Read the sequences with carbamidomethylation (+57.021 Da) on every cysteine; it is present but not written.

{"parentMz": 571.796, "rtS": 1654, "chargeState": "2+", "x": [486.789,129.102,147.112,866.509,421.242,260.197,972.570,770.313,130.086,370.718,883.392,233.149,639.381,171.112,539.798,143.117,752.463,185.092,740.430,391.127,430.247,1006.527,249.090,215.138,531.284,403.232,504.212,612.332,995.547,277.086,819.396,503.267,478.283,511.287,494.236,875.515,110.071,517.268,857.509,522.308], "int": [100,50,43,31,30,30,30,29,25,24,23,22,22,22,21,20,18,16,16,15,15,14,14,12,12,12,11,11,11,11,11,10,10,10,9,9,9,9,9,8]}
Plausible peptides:
- M[Oxidation]ENLHEILK (99%)
PTMs: oxidation on M1
Bond coverage: 7 of 8
Source protein: Acid protease (Fjoh_1270, A5FKG1)
Protein's organism: Flavobacterium johnsoniae
Stretches of unproven order: H5-E6
Ion assignments:
110.071 → imm H
129.102 → y1-H2O
130.086 → y1-NH3
147.112 → y1
249.090 → a2
260.197 → y2
277.086 → b2
391.127 → b3
494.236 → internal ENLH
504.212 → b4
539.798 → precursor-CH4SO^2
639.381 → y5
752.463 → y6
770.313 → b6
819.396 → b7-CH4SO
866.509 → y7
883.392 → b7
995.547 → y8

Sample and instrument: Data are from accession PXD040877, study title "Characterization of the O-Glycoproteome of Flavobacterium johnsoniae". This one is from Flavobacterium johnsoniae UW101. Recorded for this sample: strain: UW101; extract: SDS-PAGE gel bands, trypsin digest. The proteins were cleaved with trypsin. The data come from Orbitrap Fusion Lumos.